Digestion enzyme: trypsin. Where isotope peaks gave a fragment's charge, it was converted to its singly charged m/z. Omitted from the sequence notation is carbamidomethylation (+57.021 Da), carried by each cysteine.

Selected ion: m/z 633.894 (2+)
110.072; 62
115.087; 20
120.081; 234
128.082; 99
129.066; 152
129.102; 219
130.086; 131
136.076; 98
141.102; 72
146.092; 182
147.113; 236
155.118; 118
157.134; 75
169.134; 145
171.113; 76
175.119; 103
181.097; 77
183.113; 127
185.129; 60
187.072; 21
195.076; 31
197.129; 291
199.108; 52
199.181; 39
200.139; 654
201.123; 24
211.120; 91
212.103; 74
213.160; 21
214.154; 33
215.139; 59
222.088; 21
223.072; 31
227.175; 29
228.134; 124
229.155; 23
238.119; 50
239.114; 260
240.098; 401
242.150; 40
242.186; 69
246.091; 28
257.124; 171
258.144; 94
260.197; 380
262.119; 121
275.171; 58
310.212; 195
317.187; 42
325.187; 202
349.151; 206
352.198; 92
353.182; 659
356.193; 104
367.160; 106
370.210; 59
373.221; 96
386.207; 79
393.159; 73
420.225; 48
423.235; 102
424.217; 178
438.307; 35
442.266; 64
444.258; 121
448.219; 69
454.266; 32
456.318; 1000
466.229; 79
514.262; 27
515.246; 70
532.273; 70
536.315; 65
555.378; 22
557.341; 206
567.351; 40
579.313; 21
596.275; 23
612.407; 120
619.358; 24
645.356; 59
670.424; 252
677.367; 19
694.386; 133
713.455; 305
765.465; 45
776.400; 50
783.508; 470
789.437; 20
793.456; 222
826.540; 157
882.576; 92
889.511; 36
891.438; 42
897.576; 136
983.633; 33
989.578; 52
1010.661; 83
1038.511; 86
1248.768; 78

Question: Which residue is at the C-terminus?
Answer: Lysine (K)

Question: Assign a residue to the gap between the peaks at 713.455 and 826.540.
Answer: For a gap of 113.085, the match is leucine or isoleucine (L/I), with residue mass 113.084.

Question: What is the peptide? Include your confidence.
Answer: QQLAITGVPVLK
Reliability: almost certain, 99%

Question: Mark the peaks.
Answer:
y1-H2O: 129.102
y1-NH3: 130.086
y1: 147.113
internal-LA-CO: 157.134
internal-VP-CO: 169.134
internal-LA: 185.129
internal-VP: 197.129
internal-VL: 213.160
internal-QL-CO: 214.154
internal-IT: 215.139
b2-H2O: 239.114
b2-NH3: 240.098
internal-QL: 242.150
y2-H2O: 242.186
b2: 257.124
internal-TGV: 258.144
y2: 260.197
internal-PVL: 310.212
b3-H2O: 352.198
b3-NH3: 353.182
b3: 370.210
b4-H2O: 423.235
b4-NH3: 424.217
y4-H2O: 438.307
y4: 456.318
b5-H2O: 536.315
y6: 612.407
b7-H2O: 694.386
y7: 713.455
b8-H2O: 793.456
y8: 826.540
y9: 897.576
b10-H2O: 989.578
y10: 1010.661